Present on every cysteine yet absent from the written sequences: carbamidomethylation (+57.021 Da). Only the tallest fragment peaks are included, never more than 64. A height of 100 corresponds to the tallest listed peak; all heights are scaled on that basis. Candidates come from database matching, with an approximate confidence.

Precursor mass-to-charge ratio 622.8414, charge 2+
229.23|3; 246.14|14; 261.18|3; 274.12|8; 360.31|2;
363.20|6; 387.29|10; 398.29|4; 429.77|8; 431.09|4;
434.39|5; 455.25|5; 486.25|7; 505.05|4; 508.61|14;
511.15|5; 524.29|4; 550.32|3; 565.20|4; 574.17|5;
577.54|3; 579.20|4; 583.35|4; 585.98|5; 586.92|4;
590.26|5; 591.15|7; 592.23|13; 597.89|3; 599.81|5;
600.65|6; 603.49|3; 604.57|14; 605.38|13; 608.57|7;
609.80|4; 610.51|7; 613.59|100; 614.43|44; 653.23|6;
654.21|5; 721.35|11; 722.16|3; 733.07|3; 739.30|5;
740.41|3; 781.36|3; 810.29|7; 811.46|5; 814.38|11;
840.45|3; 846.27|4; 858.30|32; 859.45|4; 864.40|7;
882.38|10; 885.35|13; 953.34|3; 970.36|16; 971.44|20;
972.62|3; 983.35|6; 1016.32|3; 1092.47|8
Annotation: y3 (363.20) | y6 (592.23) | y7 (721.35) | y8 (858.30) | y9 (971.44) | b2 (274.12) | b3 (387.29) | b4 (524.29) | b5 (653.23) | b7 (781.36) | b8 (882.38) | b10 (1092.47) | y8-H2O (840.45) | b8-H2O (864.40) | a2 (246.14) | precursor-H2O 2+ (613.59) | y7 isotope (722.16) | y8 isotope (859.45) | y9 isotope (972.62)
Best hit: CLIHEGATPIK[Label:13C(6)]
Confidence: 0.99
Other possibilities: none found
Formula: C48[13C]6H91N15O16S; Error: -0.6 ppm; Matched intensity: 48%; Cleavages seen: 7 of 10; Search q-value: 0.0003; From protein: Basement membrane-specific heparan sulfate proteoglycan core protein (Hspg2, E9PZ16); Protein positions: 3040-3050; Protein's organism: Mus musculus; Order not shown by the fragments: C1-L2, G6-A7, P9-I10

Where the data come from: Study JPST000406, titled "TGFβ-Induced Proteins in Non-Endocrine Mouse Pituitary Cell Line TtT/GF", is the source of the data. The sample under study is from Mus musculus. The study asks which proteins are induced by TGFβ in the mouse pituitary cell line TtT/GF, which has folliculostellate and pericyte-like properties. SILAC was used: vehicle-treated cells in light medium were mixed with heavy-labelled cells treated with TGFβ or with the TGFβ receptor I inhibitor SB431542, in three experiments, with fractionated samples measured twice. Experimental condition: strain: TtT/GF; material: cultured cells; silac mix: vehicle (light) and TGFβ (heavy); fraction: fraction 13. Digestion enzyme: trypsin. Spectra were acquired on LTQ Orbitrap. Fragment m/z values are accurate only to about 0.5.